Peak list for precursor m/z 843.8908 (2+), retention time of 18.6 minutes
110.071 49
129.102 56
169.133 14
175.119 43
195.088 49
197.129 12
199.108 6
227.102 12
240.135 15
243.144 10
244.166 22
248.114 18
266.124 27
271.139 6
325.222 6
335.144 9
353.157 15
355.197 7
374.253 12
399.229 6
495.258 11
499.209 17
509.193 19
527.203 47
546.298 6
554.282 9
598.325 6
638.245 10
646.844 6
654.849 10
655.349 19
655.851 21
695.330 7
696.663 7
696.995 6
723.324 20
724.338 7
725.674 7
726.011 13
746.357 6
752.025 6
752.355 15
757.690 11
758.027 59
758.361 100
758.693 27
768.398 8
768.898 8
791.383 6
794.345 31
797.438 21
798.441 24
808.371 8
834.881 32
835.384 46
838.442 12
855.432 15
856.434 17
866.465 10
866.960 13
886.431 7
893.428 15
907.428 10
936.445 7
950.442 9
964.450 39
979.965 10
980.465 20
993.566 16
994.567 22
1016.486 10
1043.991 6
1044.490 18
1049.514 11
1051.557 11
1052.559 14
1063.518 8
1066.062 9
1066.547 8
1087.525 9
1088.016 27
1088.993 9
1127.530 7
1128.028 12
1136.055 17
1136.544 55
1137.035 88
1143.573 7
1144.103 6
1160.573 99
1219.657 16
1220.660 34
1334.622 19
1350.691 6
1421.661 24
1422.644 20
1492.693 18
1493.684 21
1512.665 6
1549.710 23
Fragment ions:
| m/z | ion |
|---|---|
| 110.071 | immonium H |
| 175.119 | y1 |
| 195.088 | b2 |
| 248.114 | b3-H2O |
| 266.124 | b3 |
| 335.144 | b4-H2O |
| 353.157 | b4 |
| 499.209 | a5 |
| 509.193 | b5-H2O |
| 527.203 | b5 |
| 695.330 | a7 |
| 723.324 | b7 |
| 794.345 | y8 |
| 834.881 | parent-H2O^2 |
| 835.384 | parent-H2O^2 M+1 |
| 893.428 | b9 |
| 907.428 | y9 |
| 950.442 | b10 |
| 964.450 | y10 |
| 1049.514 | b11 |
| 1063.518 | y11 |
| 1136.544 | b12 |
| 1160.573 | y12 |
| 1334.622 | y13 |
| 1421.661 | y14 |
| 1492.693 | y15 |
| 1493.684 | y15 M+1 |
| 1512.665 | b16 |
| 1549.710 | y16 |
Top candidate: HGASC(+71.04)PVGLGVSCSADR (prob. 0.90)
Modified residues: propionamide on C5
Theoretical neutral mass: 1685.7614 Da
Error: +3.4 ppm
Share of listed intensity explained: 42%
Bonds covered: 13 of 16
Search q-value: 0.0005
Protein: Fumarate hydratase class I (Amuc_2144, B2UPS4)
Species: Akkermansia muciniphila
Precursor neutral mass: 1685.767 Da
Order taken from the database: C13-D16

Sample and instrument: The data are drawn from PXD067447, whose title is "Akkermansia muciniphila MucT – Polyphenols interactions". The sample under study is from Akkermansia muciniphila ATCC BAA-835. The sample: strain: MucT (ATCC BAA-835); material: cells; medium: basal medium; treatment: vehicle control; time: 12 h. Enzyme: trypsin. Spectra from Orbitrap Exploris 480, fragmentation method HCD.